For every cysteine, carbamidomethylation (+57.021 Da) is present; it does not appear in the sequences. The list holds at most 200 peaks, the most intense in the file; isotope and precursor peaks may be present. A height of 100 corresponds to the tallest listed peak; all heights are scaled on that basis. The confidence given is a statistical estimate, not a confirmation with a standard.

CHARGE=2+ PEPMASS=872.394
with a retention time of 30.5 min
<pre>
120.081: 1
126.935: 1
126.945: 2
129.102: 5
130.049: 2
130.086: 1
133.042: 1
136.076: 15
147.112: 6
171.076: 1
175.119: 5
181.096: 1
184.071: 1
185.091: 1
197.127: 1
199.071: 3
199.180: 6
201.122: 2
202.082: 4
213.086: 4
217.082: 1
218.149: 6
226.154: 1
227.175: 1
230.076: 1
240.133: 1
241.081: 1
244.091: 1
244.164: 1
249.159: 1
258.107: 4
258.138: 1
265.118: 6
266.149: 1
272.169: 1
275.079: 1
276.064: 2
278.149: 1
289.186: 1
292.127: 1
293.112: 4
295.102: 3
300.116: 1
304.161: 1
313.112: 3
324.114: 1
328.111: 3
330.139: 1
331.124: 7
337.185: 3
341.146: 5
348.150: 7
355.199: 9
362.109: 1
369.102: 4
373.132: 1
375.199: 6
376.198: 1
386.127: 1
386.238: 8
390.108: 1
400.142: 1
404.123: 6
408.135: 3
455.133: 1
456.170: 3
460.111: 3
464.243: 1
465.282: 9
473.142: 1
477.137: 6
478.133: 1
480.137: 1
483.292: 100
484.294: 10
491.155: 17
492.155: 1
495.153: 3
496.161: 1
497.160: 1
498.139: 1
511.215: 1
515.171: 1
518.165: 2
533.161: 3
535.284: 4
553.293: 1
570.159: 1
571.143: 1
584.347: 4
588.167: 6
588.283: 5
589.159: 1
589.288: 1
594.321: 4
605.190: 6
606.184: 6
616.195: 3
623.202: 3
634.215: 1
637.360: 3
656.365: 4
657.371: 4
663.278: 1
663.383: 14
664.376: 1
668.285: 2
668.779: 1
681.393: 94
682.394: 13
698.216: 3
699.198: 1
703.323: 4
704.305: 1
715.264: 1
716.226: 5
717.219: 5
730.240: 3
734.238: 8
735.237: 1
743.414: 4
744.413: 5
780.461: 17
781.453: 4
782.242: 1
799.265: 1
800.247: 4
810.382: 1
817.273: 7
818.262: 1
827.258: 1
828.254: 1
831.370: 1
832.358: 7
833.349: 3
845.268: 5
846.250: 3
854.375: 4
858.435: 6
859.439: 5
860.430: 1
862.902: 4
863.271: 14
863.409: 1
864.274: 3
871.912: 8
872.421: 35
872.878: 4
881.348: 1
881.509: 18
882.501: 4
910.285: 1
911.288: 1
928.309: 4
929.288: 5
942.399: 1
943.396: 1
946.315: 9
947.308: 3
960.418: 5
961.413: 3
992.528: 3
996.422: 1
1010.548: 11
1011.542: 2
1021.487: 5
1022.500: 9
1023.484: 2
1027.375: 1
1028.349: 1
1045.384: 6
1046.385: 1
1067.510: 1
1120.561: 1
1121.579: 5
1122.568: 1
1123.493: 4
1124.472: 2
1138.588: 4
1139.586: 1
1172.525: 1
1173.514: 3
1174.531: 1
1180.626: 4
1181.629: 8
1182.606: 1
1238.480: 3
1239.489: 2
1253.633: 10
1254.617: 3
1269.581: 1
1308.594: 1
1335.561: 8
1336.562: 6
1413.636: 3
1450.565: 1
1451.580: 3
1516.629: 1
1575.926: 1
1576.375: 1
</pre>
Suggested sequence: (ac)-SSNCDQETVPTPPAAK
Confidence: 0.99
Mods: acetylation on the N-terminus
Elemental formula: C71H114N20O29S
Monoisotopic mass: 1742.7781 Da
Bonds covered: 14 of 15
Measured neutral mass: 1742.773 Da
Identified fragments: 147.112 y1 | 218.149 y2 | 289.186 y3 | 386.238 y4 | 483.292 y5 | 681.393 y7 | 780.461 y8 | 881.509 y9 | 1010.548 y10 | 1253.633 y12 | 130.049 b1 | 217.082 b2 | 331.124 b3 | 491.155 b4 | 606.184 b5 | 734.238 b6 | 129.102 y1-18 | 130.086 y1-17 | 201.122 y2-17 | 663.383 y7-18 | 1121.579 y11-17 | 199.071 b2-18 | 313.112 b3-18 | 473.142 b4-18 | 588.167 b5-18 | 589.159 b5-17 | 716.226 b6-18 | 717.219 b6-17 | 845.268 b7-18 | 846.250 b7-17 | 946.315 b8-18 | 1045.384 b9-18 | 184.071 internal-SN-18 | 197.127 internal-VP | 202.082 internal-SN | 240.133 internal-PAA | 244.091 internal-DQ | 258.107 internal-QE | 266.149 internal-PPA | 275.079 internal-NC | 276.064 internal-CD | 337.185 internal-PPAA | 362.109 internal-SNC | 373.132 internal-DQE | 390.108 internal-NCD | 404.123 internal-CDQ | 477.137 internal-SNCD | 518.165 internal-NCDQ | 535.284 internal-PTPPAA | 133.042 imm(C(cam)) | 484.294 y5+i | 492.155 b4+i | 682.394 y7+i | 735.237 b6+i | 1046.385 b9-18+i

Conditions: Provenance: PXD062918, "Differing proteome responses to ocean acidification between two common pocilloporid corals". Material from Stylophora pistillata was analysed. Conditions of this sample: material: whole body tissue; treatment: seawater pCO2 ~940 ppm; time: 62 days; medium: seawater at 28 C; method: Q Exactive HF, label-free. enzyme=trypsin. The experiment used HCD for fragmentation.